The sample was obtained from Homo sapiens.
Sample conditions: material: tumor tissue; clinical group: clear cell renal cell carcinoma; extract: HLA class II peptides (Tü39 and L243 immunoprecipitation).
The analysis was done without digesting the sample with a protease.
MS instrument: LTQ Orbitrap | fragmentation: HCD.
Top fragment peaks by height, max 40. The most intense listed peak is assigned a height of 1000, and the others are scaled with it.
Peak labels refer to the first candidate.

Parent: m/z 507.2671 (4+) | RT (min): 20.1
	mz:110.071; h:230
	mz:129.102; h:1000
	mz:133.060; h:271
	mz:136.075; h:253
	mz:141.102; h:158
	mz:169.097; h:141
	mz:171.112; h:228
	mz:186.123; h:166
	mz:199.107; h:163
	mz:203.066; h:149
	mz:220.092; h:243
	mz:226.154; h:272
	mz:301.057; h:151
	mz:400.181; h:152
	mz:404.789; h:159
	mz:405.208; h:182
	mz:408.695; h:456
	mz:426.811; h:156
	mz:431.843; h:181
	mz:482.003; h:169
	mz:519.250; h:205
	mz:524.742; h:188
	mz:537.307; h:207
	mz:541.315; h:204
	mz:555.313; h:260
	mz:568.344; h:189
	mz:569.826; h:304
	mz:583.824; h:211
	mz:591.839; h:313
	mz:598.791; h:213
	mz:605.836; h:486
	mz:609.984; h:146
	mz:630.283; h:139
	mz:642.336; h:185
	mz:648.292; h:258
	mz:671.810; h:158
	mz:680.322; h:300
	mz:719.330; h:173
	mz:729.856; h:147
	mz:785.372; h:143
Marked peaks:
133.06 y1 +N
220.09 y2 +S
405.21 y4 +GK
519.25 y5 +N
648.29 y6 +E
719.33 y7 +A
408.70 y8++ +P
598.79 y11++ +SRH
680.32 y12++ +Y
729.86 y13++ +V
609.98 y16+++ +KIQ
642.34 y17+++ +P
482.00 y17++++
199.11 b2 +TP
568.34 b5 +KIQ
537.31 b9++
605.84 b10++ +H
203.07 y2-NH3
630.28 y6-H2O
400.18 y8-NH3++
671.81 y12-NH3++
785.37 y14-NH3++
171.11 a2
141.10 PA-CO internal
169.10 PA internal
186.12 GK internal
226.15 PK internal
110.07 Imm-H
136.08 Imm-Y
Match: TPKIQVYSRHPAENGKSN, very high, 99%
Modified residues: none
Calculated monoisotopic mass: 2025.0392 Da
Bond coverage: 13 of 17
Protein: Beta-2-microglobulin (B2M, P61769)
Position in protein: 24-41
Residues the ladder does not order: K3-Q5, S8-R9, G15-K16